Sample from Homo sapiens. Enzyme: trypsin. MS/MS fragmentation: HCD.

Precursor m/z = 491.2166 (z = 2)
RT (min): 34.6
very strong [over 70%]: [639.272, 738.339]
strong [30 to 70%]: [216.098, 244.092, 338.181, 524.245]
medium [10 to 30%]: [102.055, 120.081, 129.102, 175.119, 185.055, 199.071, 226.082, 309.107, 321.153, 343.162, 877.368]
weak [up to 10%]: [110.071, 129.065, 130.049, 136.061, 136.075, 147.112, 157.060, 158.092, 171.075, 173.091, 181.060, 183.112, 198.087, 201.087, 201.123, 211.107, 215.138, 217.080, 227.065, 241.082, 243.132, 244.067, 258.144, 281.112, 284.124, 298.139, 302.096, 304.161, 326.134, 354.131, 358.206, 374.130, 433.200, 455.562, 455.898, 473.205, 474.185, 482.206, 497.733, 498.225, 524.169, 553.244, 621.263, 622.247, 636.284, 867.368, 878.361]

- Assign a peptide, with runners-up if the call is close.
  NEVDGEYR (99%)

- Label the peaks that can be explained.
  102.055 is imm(E), 136.075 is imm(Y), 158.092 is y1-NH3+, 175.119 is y1+, 216.098 is a2+, 226.082 is b2-H2O+, 227.065 is b2-NH3+, 244.092 is b2+, 302.096 is DGE internal, 321.153 is y2-NH3+, 326.134 is b3-NH3+, 338.181 is y2+, 343.162 is b3+, 482.206 is prec-H2O++, 524.245 is y4+, 621.263 is y5-H2O+, 622.247 is y5-NH3+, 639.272 is y5+, 738.339 is y6+

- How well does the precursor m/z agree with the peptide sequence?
  Theoretical m/z = 491.2172, thus error = -1.3 ppm.

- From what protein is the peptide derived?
  PR domain zinc finger protein 15 (PRDM15, P57071), residues 425 to 432.

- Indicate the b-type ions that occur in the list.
  b2 and b3.